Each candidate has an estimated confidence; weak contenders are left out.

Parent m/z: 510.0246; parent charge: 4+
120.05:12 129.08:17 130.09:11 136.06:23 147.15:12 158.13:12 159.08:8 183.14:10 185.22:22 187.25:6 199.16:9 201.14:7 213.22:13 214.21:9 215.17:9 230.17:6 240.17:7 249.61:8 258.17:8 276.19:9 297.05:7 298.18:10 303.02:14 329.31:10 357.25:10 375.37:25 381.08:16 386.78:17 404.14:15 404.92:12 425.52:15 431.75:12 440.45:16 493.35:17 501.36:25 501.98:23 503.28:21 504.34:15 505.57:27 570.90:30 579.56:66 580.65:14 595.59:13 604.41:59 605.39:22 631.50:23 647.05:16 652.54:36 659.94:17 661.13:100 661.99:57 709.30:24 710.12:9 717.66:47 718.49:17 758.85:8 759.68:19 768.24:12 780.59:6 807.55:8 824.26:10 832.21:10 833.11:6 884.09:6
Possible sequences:
1. KKVENTRWDYLTQVEK, probability 99%
PTMs: none | Chemical formula: C91H145N25O28 | Calculated monoisotopic mass: 2036.0691 Da | Error: +0.1 ppm | Explained intensity: 36% | Bonds covered: 7 of 15 | Neutral mass: 2036.069 Da | Order taken from the database: K1-D9
Fragment annotation: 661.13: b10++; 579.56: b9++; 604.41: y5+; 717.66: b11++ or y6+; 375.37: y3+; 136.06: immonium Y; 605.39: y5+ iso1; 503.28: y4+; 768.24: b12++ or y12-H2O++; 147.15: y1+; 832.21: b13++; 276.19: y2+; 240.17: b2-NH3+

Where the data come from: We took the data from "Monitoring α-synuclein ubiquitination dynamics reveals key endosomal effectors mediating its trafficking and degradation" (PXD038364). In terms of species, the sample is from Homo sapiens. Cleaved with trypsin. Low-resolution MS/MS; allow 0.5 m/z on fragment masses.